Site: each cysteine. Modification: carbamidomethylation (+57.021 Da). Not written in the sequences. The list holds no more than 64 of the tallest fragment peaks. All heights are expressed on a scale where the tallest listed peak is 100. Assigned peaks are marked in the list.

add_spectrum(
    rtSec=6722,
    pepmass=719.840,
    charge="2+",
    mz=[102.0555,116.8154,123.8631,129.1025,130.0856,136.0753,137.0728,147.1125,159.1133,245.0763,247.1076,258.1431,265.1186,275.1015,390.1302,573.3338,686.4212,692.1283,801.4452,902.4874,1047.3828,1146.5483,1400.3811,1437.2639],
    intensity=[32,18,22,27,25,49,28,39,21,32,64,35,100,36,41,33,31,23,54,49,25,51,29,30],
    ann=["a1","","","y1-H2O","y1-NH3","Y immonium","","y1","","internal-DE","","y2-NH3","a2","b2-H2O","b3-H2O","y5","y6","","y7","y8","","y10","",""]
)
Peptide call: EYDETDLANLQK
Certainty: 0.99
Close rivals: n/a
Molecular formula: C61H95N15O25
Calculated mass: 1437.6624 Da
Cleavages seen: 6 of 11
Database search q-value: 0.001
Taxon: Physcomitrium patens
Observed mass: 1437.665 Da

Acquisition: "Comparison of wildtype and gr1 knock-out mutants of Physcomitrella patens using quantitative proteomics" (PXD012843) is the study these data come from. The sample analysed here came from Physcomitrium patens. 15N metabolic labelling of protonema, mill homogenisation, SDS extraction, FASP tryptic digestion; nanoLC C18 50 cm gradient on Q Exactive Plus, positive mode, top-12 HCD data-dependent acquisition. The sample: material: protonema; treatment: high light; time: 1 h; mixed genotypes: wild type background (plastid roGFP2 sensor line) and gr1 knockout. The peptides come from proteins digested with trypsin. Tandem mass spectra were obtained by HCD.